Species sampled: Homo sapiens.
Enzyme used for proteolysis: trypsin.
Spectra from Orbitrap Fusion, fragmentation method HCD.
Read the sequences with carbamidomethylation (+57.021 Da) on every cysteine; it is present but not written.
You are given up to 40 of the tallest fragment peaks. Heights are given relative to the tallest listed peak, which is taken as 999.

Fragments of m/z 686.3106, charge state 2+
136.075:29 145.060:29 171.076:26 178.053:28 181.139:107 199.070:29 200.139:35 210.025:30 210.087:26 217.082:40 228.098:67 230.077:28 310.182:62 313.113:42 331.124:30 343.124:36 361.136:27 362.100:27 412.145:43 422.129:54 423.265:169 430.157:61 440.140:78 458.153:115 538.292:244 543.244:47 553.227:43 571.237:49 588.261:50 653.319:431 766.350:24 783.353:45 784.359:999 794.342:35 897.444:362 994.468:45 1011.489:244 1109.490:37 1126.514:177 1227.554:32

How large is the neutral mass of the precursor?
Using (m/z − 1.00728) × 2, the mass is 1370.607 Da.

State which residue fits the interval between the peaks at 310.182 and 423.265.
Here the gap is 113.083, a match for leucine or isoleucine (L/I) with its residue mass of 113.084.

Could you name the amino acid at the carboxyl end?
Arginine (R)

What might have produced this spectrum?
GSTDNLMDDIER(+6.02)
Estimated probability: 99%

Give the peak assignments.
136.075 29 ?
145.060 29 b2
171.076 26 ?
178.053 28 ?
181.139 107 y1
199.070 29 internal TD-H2O
200.139 35 ?
210.025 30 ?
210.087 26 ?
217.082 40 internal TD
228.098 67 b3-H2O
230.077 28 internal DN
310.182 62 y2
313.113 42 internal TDN-H2O
331.124 30 internal TDN
343.124 36 b4-H2O
361.136 27 b4
362.100 27 internal MDD
412.145 43 ?
422.129 54 ?
423.265 169 y3
430.157 61 ?
440.140 78 ?
458.153 115 b5-NH3
538.292 244 y4
543.244 47 ?
553.227 43 ?
571.237 49 b6-NH3
588.261 50 b6
653.319 431 y5
766.350 24 y6-H2O
783.353 45 ?
784.359 999 y6
794.342 35 ?
897.444 362 y7
994.468 45 y8-NH3
1011.489 244 y8
1109.490 37 y9-NH3
1126.514 177 y9
1227.554 32 y10

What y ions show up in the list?
y1, y2, y3, y4, y5, y6, y7, y8, y9 and y10.

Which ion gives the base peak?
The peak at m/z 784.359 belongs to y6, i.e. the last 6 residues (MDDIER), charge 1+.

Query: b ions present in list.
b2, b4 and b6.